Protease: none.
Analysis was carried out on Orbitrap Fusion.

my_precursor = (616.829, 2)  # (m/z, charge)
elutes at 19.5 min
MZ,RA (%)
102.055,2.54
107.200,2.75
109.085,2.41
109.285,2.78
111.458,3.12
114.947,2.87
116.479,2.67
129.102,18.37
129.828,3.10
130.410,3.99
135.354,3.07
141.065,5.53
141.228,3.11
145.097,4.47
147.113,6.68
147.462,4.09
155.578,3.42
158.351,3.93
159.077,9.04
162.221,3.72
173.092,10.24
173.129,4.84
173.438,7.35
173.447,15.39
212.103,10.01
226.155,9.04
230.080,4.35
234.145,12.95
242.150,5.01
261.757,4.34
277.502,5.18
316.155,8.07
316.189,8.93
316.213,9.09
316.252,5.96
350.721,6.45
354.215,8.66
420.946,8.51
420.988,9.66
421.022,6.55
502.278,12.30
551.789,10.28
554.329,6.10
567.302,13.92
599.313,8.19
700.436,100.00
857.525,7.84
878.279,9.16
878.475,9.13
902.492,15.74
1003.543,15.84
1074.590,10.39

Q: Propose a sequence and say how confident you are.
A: GTATSDPKQLSK (99%)

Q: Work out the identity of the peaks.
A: y6 = 700.436; y1-H2O = 129.102; y9 = 1003.543; y8 = 902.492; y2 = 234.145; y9^2 = 502.278; y10 = 1074.590; internal TA = 173.092; b3-H2O = 212.103; internal PK = 226.155; b2 = 159.077; internal PKQ = 354.215; y1 = 147.113; y6^2 = 350.721; internal PKQLS = 554.329; b2-H2O = 141.065; internal QL = 242.150; internal TA-CO = 145.097

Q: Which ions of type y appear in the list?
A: y1, y2, y6, y8, y9 and y10.